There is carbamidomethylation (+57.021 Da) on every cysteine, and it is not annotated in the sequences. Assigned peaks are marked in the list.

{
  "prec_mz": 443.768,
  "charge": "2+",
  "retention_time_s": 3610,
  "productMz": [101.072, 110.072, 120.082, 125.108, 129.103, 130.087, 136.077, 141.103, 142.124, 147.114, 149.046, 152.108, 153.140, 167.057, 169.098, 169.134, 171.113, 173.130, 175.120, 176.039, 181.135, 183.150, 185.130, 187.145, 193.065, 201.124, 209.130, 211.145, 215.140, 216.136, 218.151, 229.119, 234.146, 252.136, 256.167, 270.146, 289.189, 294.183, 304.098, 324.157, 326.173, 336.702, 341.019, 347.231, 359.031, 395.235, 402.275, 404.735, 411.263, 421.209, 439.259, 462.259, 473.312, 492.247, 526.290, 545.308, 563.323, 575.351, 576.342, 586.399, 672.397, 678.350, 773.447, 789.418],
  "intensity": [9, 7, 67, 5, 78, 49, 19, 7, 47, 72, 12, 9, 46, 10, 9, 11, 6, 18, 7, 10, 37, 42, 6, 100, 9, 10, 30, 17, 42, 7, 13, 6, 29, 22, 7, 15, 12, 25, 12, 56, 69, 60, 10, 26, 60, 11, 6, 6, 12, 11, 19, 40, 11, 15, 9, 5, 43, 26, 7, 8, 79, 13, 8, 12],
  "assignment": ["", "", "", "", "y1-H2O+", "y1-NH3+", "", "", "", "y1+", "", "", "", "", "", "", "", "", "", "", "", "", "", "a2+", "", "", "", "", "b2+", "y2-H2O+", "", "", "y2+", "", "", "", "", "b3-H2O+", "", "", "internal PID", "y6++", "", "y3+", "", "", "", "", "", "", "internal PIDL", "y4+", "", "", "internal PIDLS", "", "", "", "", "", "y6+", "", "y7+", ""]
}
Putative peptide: ITPIDLSK
Est. probability: 0.99
Modifications: none | Monoisotopic mass: 885.5171 Da | Organism: Candida albicans | Observed mass: 885.521 Da | Order not fixed by the main ion series: P3-I4

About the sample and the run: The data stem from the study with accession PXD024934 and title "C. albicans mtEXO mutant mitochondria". Source organism: Candida albicans. Sample details: material: isolated mitochondria; extract: FASP trypsin digest. Proteolytic enzyme: trypsin. Acquisition details: instrument LTQ Orbitrap Elite, fragmentation HCD.